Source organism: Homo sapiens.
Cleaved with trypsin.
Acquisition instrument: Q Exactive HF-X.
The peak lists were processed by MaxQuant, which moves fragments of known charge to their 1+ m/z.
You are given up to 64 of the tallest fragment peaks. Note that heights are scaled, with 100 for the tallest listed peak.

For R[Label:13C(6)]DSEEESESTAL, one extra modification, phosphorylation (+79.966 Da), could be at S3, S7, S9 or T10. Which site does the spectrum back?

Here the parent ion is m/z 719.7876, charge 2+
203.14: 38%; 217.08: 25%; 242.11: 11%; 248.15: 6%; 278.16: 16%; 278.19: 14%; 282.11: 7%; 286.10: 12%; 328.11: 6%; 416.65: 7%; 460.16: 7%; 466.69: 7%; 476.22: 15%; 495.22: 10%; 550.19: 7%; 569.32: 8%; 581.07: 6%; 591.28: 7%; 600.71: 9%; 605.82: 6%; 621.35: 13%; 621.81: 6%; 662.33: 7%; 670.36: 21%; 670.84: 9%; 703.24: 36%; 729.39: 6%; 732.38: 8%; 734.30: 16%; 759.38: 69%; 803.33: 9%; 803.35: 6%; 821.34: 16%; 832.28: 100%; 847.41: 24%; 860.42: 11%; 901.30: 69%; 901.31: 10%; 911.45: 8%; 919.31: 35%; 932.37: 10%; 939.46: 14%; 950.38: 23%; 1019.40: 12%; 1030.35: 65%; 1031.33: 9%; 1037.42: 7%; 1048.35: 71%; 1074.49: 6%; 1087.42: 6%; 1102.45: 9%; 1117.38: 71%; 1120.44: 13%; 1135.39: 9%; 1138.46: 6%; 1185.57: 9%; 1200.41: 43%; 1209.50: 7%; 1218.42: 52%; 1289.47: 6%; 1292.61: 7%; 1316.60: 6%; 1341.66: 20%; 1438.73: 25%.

Answer: S3 (R[Label:13C(6)]DS[Phospho]EEESESTAL). ion(s): b6²⁺ at 416.65, b5 at 703.24 and b6 at 832.28 | fits: S3 | does not fit: S7. Localization to S3 is in line with b5 at 703.24, b6 at 832.28 and b8 at 1048.35; localization to S9 is not. Judged by b5 at 703.24, b6 at 832.28 and b8 at 1048.35, the fit is to S3 and not to T10.

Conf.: confident
Fragment assignments: y2 203.14, b2 278.16, b5 703.24, b6 832.28, b6²⁺ 416.65, b7 919.31, b7²⁺ 460.16, b8 1048.35, b9 1135.39, b4-H3PO4 476.22, b6-H3PO4 734.30, b7-H3PO4 821.34, b7-H2O 901.30, b8-H3PO4 950.38, b8-H2O 1030.35, b8-NH3 1031.33, b9-H3PO4 1037.42, b9-H2O 1117.38, b10-H3PO4 1138.46, b10-H2O 1218.42, b11-H3PO4 1209.50, b11-H2O 1289.47, ES internal 217.08